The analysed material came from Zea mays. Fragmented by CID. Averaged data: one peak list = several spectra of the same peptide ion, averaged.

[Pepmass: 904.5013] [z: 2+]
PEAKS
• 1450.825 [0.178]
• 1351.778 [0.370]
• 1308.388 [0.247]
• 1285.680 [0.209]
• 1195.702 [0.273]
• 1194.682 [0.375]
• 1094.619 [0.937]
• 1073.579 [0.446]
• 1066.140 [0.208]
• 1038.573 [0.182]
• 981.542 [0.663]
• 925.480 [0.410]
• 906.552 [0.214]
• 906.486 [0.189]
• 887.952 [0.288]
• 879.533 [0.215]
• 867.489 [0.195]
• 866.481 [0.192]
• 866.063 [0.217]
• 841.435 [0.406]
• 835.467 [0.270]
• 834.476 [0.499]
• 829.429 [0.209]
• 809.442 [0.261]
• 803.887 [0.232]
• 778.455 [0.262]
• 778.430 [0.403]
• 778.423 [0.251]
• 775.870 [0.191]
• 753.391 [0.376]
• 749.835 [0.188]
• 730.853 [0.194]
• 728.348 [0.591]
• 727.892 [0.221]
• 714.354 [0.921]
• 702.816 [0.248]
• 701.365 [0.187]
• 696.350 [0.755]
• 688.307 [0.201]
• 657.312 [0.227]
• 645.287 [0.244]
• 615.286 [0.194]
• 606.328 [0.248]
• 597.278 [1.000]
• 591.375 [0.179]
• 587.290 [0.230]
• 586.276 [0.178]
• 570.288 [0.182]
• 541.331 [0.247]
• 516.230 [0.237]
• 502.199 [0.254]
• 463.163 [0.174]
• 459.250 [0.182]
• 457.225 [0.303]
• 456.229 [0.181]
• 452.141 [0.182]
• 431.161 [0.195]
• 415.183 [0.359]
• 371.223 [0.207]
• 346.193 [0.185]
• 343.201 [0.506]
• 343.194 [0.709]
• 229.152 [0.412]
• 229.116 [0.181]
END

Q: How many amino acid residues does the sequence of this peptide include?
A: 17 residues in total.

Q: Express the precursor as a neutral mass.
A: 1806.988 Da, calculated as (m/z − 1.00728) × 2.

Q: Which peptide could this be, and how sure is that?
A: EDLTGVVLFVGHVVNPL (99%)

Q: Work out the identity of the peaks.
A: y(2) 229.152, y(3) 343.201, internal LTGV 371.223, b(5) 516.230, y(5) 541.331, a(6) 587.290, b(6)-H2O 597.278, b(6) 615.286, b(7)-H2O 696.350, b(7) 714.354, b(8)-H2O 809.442, y(8) 834.476, y(8) isotope 835.467, y(9) 981.542, b(10) 1073.579, y(10) 1094.619, y(14) 1450.825

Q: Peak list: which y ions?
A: y2, y3, y5, y8, y9, y10 and y14.

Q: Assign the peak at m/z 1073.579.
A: m/z 1073.579 is b(10): the first 10 residues (EDLTGVVLFV), charge 1+.